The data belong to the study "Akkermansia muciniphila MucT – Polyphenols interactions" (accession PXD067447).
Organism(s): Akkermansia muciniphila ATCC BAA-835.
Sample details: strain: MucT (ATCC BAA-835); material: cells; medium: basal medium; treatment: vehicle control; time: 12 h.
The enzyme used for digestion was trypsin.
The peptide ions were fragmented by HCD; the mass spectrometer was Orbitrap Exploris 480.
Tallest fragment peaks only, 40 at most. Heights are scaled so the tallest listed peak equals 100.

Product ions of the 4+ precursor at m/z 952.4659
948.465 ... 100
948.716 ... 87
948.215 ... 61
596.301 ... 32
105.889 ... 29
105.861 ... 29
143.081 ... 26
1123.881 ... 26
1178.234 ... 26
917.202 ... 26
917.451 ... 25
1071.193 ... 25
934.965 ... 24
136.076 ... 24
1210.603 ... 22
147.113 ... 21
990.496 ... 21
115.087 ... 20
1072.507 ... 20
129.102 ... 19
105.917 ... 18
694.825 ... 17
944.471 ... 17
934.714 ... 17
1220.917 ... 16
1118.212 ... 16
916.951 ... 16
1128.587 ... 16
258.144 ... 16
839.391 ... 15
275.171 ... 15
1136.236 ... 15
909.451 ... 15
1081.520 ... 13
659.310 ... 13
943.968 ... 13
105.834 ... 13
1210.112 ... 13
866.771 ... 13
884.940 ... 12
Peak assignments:
m/z 147.11: y1
m/z 275.17: y2
m/z 596.30: y5
m/z 839.39: y7
m/z 1081.52: y9
m/z 943.97: y15^2+
m/z 1128.59: y18^2+
m/z 1210.11: y19^2+
m/z 1136.24: y27^3+
m/z 916.95: y29^4+
m/z 934.71: y30^4+
m/z 143.08: b2
m/z 659.31: b11^2+
m/z 694.83: b12^2+
m/z 866.77: b21^3+
m/z 909.45: b22^3+
m/z 1071.19: b26^3+
m/z 1123.88: b28^3+
m/z 1178.23: b29^3+
m/z 1220.92: b30^3+
m/z 129.10: y1-H2O
m/z 258.14: y2-NH3
m/z 934.97: y15-H2O^2+
m/z 115.09: a2
m/z 948.22: precursor-NH3^4+
m/z 136.08: immonium Y
m/z 917.20: y29^4+ isotope
m/z 917.45: y29^4+ 2nd isotope
m/z 944.47: y15^2+ isotope
m/z 948.47: precursor-NH3^4+ isotope
m/z 948.72: precursor-NH3^4+ 2nd isotope
Leading candidate: AAEEDIERFQQAYLQQKRQQHQEIQDSAYQK - 0.90
Molecular formula: C163H252N50O56
Theoretical neutral mass: 3805.8408 Da
Precursor error: -1.7 ppm
Share of listed intensity explained: 81%
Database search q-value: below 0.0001
Protein's organism: Akkermansia muciniphila
Precursor neutral mass: 3805.834 Da
Residues whose order the peaks leave open: D5-Q11, L14-Q16, K17-H21, E23-I24, Q25-D26, S27-A28